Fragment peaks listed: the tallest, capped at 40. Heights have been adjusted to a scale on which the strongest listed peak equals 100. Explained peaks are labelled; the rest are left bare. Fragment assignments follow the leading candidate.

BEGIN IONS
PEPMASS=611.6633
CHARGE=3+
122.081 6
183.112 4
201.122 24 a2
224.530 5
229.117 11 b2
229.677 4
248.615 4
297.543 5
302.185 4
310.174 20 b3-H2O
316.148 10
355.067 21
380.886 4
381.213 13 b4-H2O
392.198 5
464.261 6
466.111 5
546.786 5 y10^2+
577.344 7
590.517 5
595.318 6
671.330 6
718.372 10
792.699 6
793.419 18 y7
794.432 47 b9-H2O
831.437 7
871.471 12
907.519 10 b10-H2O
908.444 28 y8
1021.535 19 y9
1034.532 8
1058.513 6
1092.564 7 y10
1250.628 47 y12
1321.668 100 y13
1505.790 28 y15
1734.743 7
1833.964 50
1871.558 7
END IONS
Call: EVVAIASAALDGFKNEAK
Probability: 0.90
Modifications: none; Chemical formula: C81H133N21O27; Precursor mass error: +0.1 ppm; Intensity explained: 63%; Cleavages seen: 8 of 17; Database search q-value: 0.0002; Observed mass: 1831.968 Da; Stretches of unproven order: E1-V2, A4-I5, S7-A8, G12-K18

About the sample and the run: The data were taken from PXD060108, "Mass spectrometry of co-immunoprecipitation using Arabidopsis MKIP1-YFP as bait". Sample origin: Arabidopsis thaliana. The sample: strain: Col-0; extract: anti-YFP co-immunoprecipitate. The protease here was trypsin. What were the spectra measured on? Q Exactive. Fragments with a clear isotope pattern were recalculated as singly charged ions.